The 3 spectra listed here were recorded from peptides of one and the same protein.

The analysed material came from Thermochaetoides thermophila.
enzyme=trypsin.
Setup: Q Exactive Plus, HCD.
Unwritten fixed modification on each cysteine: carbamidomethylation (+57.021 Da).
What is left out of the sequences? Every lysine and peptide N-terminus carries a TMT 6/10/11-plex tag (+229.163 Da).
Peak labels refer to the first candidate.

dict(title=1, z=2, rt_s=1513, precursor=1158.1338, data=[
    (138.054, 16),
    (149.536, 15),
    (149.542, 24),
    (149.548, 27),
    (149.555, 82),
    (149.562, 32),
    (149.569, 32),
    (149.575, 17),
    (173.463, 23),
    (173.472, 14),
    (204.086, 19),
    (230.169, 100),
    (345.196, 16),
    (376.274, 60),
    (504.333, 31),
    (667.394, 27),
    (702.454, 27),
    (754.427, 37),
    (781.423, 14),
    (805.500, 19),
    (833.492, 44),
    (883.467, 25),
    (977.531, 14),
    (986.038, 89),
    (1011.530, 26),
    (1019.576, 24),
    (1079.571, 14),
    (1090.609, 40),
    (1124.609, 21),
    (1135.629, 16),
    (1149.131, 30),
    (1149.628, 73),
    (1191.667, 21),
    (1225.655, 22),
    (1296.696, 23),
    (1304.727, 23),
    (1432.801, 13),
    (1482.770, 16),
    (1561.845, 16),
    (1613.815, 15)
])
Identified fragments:
* 376.274 = y1 +K
* 504.333 = y2 +Q
* 667.394 = y3 +Y
* 754.427 = y4 +S
* 883.467 = y5 +E
* 1011.530 = y6 +Q
* 1124.609 = y7 +L
* 1225.655 = y8 +T
* 1296.696 = y9 +A
* 1482.770 = y10 +W
* 1613.815 = y11 +M
* 986.038 = y12++ +K
* 345.196 = b1 +D
* 702.454 = b2 +K
* 833.492 = b3 +M
* 1019.576 = b4 +W
* 1090.609 = b5 +A
* 1191.667 = b6 +T
* 1304.727 = b7 +L
* 1432.801 = b8 +Q
* 1561.845 = b9 +E
* 781.423 = b9++
* 977.531 = y12-NH3++
* 805.500 = a3
* 1149.131 = p-H2O++
* 1149.628 = p-NH3++
* 230.169 = cleaved tag
Candidates, best first:
1. DKMWATLQESYQK [high]

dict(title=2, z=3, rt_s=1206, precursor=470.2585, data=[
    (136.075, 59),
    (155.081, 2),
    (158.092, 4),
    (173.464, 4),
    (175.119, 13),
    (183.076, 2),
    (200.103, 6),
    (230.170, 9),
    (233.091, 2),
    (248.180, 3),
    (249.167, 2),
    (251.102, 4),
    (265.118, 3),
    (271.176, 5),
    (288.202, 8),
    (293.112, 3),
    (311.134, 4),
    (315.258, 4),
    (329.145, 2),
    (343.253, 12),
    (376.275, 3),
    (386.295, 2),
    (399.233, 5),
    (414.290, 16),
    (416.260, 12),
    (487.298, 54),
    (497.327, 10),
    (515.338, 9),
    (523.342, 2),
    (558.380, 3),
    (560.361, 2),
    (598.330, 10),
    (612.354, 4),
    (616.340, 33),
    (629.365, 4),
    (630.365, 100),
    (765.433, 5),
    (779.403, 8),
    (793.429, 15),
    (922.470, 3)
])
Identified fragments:
* 175.119 = y1 +R
* 288.202 = y2 +L
* 416.260 = y3 +Q
* 487.298 = y4 +A
* 616.340 = y5 +E
* 779.403 = y6 +Y
* 343.253 = b1 +L
* 414.290 = b2 +A
* 515.338 = b3 +T
* 630.365 = b4 +D
* 793.429 = b5 +Y
* 922.470 = b6 +E
* 158.092 = y1-NH3
* 271.176 = y2-NH3
* 399.233 = y3-NH3
* 598.330 = y5-H2O
* 497.327 = b3-H2O
* 612.354 = b4-H2O
* 315.258 = a1
* 386.295 = a2
* 765.433 = a5
* 200.103 = int. AQ
* 265.118 = int. YE-CO
* 293.112 = int. YE
* 311.134 = int. EAQ-H2O
* 329.145 = int. EAQ
* 136.075 = immonium Y
* 230.170 = cleaved tag
Candidates, best first:
1. LATDYEAQLR [high]

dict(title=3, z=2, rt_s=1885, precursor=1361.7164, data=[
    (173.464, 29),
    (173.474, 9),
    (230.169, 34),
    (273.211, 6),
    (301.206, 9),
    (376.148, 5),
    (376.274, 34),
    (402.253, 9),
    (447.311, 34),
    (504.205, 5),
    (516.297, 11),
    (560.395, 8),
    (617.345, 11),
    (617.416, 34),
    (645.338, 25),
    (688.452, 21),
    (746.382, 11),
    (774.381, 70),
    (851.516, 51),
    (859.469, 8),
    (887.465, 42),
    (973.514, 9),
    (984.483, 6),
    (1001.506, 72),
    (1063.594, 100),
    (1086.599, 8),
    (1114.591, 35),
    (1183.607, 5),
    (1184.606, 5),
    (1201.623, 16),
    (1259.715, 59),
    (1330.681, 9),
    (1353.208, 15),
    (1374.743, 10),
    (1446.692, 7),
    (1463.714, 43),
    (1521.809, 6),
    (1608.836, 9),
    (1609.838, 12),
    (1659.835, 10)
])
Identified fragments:
* 376.274 = y1 +K
* 447.311 = y2 +A
* 560.395 = y3 +I
* 617.416 = y4 +G
* 688.452 = y5 +A
* 851.516 = y6 +Y
* 1063.594 = y8 +PD
* 1259.715 = y10 +PV
* 1374.743 = y11 +D
* 1521.809 = y12 +F
* 1608.836 = y13 +S
* 301.206 = b1 +A
* 402.253 = b2 +T
* 516.297 = b3 +N
* 645.338 = b4 +E
* 774.381 = b5 +E
* 887.465 = b6 +I
* 1001.506 = b7 +N
* 1114.591 = b8 +I
* 1201.623 = b9 +S
* 1463.714 = b11 +FD
* 1659.835 = b13 +PV
* 984.483 = b7-NH3
* 1183.607 = b9-H2O
* 1330.681 = b10-H2O
* 1446.692 = b11-NH3
* 273.211 = a1
* 617.345 = a4
* 746.382 = a5
* 859.469 = a6
* 973.514 = a7
* 1086.599 = a8
* 1353.208 = p-NH3++
* 376.148 = int. PDY
* 504.205 = int. PDYAG
* 230.169 = cleaved tag
* 1184.606 = b9-H2O isotope
* 1609.838 = y13 isotope
Candidates, best first:
1. ATNEEINISFDPVPDYAGIAK [high]

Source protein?
Putative thiamin pyrophosphate binding protein (CTHT_0021400, G0S3I7, Chaetomium thermophilum).

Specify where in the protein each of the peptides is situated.
DKMWATLQESYQK (469-481), LATDYEAQLR (560-569), ATNEEINISFDPVPDYAGIAK (634-654).

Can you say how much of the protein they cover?
Coverage = 44/699 residues = 6%.